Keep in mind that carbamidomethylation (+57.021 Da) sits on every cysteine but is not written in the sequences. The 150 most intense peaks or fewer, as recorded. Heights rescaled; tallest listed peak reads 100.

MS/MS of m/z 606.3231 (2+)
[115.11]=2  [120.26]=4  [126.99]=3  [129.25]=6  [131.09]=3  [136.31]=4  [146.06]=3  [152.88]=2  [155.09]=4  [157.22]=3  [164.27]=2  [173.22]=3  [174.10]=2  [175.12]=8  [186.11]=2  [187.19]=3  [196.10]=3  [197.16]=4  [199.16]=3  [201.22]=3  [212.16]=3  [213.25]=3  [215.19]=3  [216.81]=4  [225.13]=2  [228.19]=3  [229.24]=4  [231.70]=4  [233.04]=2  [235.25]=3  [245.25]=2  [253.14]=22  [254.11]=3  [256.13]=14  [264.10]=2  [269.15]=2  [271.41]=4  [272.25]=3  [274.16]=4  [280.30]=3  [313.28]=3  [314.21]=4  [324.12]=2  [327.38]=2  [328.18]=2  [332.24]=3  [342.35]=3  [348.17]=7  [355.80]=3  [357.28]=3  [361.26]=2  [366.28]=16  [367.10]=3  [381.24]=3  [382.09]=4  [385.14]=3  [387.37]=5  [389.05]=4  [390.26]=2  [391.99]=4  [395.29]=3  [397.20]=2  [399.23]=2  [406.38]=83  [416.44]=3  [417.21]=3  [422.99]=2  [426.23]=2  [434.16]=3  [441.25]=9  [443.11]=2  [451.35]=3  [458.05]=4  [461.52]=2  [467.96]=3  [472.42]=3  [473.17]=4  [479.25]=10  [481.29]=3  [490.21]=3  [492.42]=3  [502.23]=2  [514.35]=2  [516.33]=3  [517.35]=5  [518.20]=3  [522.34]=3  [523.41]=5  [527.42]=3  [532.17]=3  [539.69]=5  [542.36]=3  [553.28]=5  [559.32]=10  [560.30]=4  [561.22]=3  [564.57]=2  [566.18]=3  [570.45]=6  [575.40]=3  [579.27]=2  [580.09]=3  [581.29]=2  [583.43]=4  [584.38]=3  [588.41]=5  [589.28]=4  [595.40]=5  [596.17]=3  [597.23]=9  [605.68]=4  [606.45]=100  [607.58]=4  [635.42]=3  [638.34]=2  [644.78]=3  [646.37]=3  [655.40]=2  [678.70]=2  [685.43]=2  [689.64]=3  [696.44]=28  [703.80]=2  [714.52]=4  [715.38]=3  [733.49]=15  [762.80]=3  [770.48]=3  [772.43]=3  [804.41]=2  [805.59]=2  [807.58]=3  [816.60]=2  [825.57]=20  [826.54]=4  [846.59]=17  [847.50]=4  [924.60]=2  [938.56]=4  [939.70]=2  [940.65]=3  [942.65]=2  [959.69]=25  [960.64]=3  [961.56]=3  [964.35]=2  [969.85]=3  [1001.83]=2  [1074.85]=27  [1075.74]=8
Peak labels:
175.12: y_1
416.44: y_3
517.35: y_4
733.49: y_6
846.59: y_7
959.69: y_8
1074.85: y_9
253.14: b_2
366.28: b_3
479.25: b_4
924.60: b_8
157.22: y_1-H2O
235.25: b_2-H2O
348.17: b_3-H2O
451.35: a_4
597.23: prec-H2O^2+
367.10: b_3 13C
847.50: y_7 13C
960.64: y_8 13C
1075.74: y_9 13C
Likeliest peptide: HDLLSETQLR (99%)
Mods: none
Elemental formula: C51H86N16O18
Precursor mass error: +0.9 ppm
Protein match: Sigma-B regulator RsbR (DR_B0024, Q9RZT9)
Protein positions: 42-51

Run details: Protease: trypsin. MS/MS fragmentation: HCD. MS2 resolution: low (0.5 m/z tolerance).